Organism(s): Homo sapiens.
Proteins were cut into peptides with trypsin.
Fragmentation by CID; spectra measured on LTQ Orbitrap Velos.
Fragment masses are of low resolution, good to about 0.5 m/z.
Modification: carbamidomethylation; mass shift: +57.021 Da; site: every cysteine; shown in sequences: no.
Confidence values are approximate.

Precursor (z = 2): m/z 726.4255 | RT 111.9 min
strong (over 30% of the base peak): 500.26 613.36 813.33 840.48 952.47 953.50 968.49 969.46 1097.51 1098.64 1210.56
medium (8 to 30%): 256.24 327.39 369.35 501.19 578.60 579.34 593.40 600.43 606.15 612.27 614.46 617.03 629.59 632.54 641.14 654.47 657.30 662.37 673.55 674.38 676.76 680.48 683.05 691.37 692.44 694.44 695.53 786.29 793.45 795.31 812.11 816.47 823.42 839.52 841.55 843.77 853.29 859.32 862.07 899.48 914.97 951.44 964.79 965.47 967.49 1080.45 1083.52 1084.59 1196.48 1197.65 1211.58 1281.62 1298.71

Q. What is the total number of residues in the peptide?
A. Residue count: 13.

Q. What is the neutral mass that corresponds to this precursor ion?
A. A neutral mass of 1450.836 Da follows from (m/z − 1.00728) × 2.

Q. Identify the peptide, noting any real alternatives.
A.
  VAALEQQVLMLTK[Label:13C(6)15N(2)]: confident

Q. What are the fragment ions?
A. 500.26 [y4+]; 968.49 [y8+]; 1097.51 [y9+]; 840.48 [y7+]; 613.36 [y5+]; 952.47 [b9+]; 1098.64 [y9+ M+1]; 969.46 [y8+ M+1]; 1210.56 [y10+]; 953.50 [b9+ M+1]; 369.35 [y3+]; 839.52 [b8+]; 841.55 [y7+ M+1]; 256.24 [y2+]; 823.42 [y7-NH3+]; 1281.62 [y11+]; 1083.52 [b10+]; 694.44 [y6-H2O+]; 1211.58 [y10+ M+1]; 614.46 [y5+ M+1]; 1196.48 [b11+]; 501.19 [y4+ M+1]; 1197.65 [b11+ M+1]; 1084.59 [b10+ M+1]; 612.27 [b6+]

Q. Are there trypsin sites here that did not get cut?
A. Missed sites: 0.

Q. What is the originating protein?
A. TBC1 domain family member 2A (TBC1D2, Q9BYX2), residues 308 to 320.